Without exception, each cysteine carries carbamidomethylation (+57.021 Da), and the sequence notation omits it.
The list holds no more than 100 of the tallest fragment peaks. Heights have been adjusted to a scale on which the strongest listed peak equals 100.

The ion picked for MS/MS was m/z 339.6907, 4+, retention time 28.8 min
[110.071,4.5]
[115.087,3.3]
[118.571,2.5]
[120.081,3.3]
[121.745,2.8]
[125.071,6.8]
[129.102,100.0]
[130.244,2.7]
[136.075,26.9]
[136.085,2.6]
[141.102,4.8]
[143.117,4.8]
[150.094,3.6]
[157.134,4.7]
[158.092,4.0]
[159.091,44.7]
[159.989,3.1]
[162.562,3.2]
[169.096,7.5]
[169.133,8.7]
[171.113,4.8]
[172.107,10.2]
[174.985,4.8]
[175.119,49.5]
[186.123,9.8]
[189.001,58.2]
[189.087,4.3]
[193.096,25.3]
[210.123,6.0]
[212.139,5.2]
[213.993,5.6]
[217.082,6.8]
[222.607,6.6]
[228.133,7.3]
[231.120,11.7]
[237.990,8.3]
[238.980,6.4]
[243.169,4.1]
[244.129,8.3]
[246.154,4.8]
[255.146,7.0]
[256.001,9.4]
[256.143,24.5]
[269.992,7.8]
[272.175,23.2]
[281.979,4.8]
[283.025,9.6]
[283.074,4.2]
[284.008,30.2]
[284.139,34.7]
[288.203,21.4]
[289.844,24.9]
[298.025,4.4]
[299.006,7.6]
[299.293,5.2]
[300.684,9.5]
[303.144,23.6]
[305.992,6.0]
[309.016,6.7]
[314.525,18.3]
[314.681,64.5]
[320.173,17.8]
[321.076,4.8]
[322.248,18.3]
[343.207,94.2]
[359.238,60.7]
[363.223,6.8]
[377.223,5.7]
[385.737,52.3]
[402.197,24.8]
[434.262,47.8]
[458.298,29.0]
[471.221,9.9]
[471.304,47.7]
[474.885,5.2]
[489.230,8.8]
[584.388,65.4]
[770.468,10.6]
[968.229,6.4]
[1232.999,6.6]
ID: GKTDSPWIKPAR
ID confidence: confident, 99%
Modifications: none
Chemical formula: C61H98N18O17
Calculated monoisotopic mass: 1354.7357 Da
Precursor mass error: -1.5 ppm
Share of listed intensity explained: 38%
Backbone bonds with an ion: 9 of 11
Source protein: Histone-lysine N-methyltransferase EHMT1 (EHMT1, Q9H9B1)
Neutral mass: 1354.734 Da
Annotation:
175.119	y1
246.154	y2
343.207	y3
172.107	y3++
471.304	y4
584.388	y5
770.468	y6
385.737	y6++
434.262	y7++
289.844	y7+++
186.123	b2
402.197	b4
489.230	b5
158.092	y1-NH3
377.223	y6-NH3++
169.096	b2-NH3
471.221	b5-H2O
159.091	imm(W)

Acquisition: Origin (species): Homo sapiens. Proteins were subjected to digestion with trypsin. The experiment used HCD for fragmentation.